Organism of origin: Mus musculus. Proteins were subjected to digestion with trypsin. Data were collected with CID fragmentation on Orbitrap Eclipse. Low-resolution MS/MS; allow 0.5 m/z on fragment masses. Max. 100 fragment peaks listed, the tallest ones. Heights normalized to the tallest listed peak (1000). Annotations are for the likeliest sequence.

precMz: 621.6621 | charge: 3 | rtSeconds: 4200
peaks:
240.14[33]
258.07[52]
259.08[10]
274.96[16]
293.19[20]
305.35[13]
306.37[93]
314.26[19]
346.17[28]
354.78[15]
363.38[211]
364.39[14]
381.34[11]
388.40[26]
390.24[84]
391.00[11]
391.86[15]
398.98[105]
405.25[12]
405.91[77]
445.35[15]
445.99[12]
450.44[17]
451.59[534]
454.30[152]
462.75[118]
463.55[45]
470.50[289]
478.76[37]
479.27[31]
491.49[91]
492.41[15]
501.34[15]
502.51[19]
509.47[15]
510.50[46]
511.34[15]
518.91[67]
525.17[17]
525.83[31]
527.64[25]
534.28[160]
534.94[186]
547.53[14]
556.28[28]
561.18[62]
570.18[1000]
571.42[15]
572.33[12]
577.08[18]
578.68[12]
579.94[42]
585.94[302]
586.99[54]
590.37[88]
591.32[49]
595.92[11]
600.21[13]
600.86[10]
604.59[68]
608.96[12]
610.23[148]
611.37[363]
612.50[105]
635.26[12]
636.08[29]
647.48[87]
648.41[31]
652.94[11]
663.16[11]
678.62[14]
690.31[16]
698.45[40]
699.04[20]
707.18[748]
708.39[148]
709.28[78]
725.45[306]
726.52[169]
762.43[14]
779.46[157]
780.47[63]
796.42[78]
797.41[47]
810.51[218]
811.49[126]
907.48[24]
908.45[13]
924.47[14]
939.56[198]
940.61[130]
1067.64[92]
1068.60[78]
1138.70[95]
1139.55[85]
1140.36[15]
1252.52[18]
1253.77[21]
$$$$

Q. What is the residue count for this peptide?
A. 10 amino acid residues.

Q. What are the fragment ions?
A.
  451.59 y1 +K(tmtpro)
  611.37 y2 +C(cam)
  306.37 y2++
  725.45 y3 +N
  363.38 y3++
  796.42 y4 +A
  398.98 y4++
  462.75 y5++ +Q
  491.49 b1 +(tmtpro)-W
  590.37 b2 +V
  647.48 b3 +G
  810.51 b4 +Y
  939.56 b5 +E
  470.50 b5++
  1067.64 b6 +Q
  534.28 b6++
  1138.70 b7 +A
  570.18 b7++
  707.18 b9++ +NC(cam)
  779.46 y4-NH3
  907.48 y5-NH3
  492.41 b1 M+1
  612.50 y2 M+1
  648.41 b3 M+1
  726.52 y3 M+1
  780.47 y4-NH3 M+1
  797.41 y4 M+1
  811.49 b4 M+1
  908.45 y5-NH3 M+1
  940.61 b5 M+1
  1068.60 b6 M+1
  1139.55 b7 M+1

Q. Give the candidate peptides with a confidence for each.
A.
#1 (tmtpro)-WVGYEQANC(cam)K(tmtpro) - very strong